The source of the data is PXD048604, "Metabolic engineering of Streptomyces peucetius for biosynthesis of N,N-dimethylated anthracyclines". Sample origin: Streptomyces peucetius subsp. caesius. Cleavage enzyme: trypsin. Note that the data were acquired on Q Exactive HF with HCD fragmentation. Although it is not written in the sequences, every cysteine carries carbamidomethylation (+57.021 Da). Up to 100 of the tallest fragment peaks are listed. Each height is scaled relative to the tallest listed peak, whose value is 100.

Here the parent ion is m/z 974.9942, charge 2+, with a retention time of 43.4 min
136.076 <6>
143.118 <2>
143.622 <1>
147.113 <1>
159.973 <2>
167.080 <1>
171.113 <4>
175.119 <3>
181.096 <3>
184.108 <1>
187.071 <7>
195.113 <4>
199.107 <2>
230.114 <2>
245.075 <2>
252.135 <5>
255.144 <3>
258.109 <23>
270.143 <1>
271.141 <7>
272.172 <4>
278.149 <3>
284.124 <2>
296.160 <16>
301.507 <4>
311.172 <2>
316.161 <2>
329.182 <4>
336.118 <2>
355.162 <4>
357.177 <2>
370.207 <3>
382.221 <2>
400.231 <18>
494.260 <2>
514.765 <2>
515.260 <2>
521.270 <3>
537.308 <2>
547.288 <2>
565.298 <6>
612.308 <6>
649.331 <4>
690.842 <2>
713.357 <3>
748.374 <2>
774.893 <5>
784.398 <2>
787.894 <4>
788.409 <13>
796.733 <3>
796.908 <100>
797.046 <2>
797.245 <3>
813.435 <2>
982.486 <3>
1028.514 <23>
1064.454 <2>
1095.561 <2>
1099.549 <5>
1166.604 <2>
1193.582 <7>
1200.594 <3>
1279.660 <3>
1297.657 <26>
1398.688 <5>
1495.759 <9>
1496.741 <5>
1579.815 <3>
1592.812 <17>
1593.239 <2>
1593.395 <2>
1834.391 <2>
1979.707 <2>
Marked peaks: 175.119 [y1+ +R] | 272.172 [y2+ +P] | 400.231 [y3+ +Q] | 515.260 [y4+ +D] | 612.308 [y5+ +P] | 713.357 [y6+ +T] | 784.398 [y7+ +A] | 1028.514 [y9+ +PF] | 514.765 [y9++] | 1099.549 [y10+ +A] | 1200.594 [y11+ +T] | 1297.657 [y12+ +P] | 649.331 [y12++] | 1398.688 [y13+ +T] | 1495.759 [y14+ +P] | 748.374 [y14++] | 1592.812 [y15+ +P] | 796.908 [y15++] | 187.071 [b2+ +AD] | 258.109 [b3+ +A] | 357.177 [b4+ +V] | 255.144 [y2-NH3+] | 382.221 [y3-H2O+] | 1279.660 [y12-H2O+] | 690.842 [y13-H2O++] | 787.894 [y15-H2O++] | 230.114 [a3+] | 329.182 [a4+] | 143.118 [int(AV-CO)] | 171.113 [int(AV)] | 181.096 [int(PT-H2O)] | 195.113 [int(PP)] | 199.107 [int(PT)] | 252.135 [int(PTA-H2O)] | 270.143 [int(PTA)] | 278.149 [int(PPT-H2O)] | 296.160 [int(PPT)] | 494.260 [int(PPTPT)] | 565.298 [int(PPTPTA)]
Best candidate: ADAVPPTPTAPFATPDQPR (prob. 99%)
Molecular formula: C87H133N23O28; Calculated mass: 1947.9690 Da; Mass error: +2.5 ppm; Intensity explained: 76%; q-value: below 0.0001; Order not fixed by the main ion series: A1-D2, P11-F12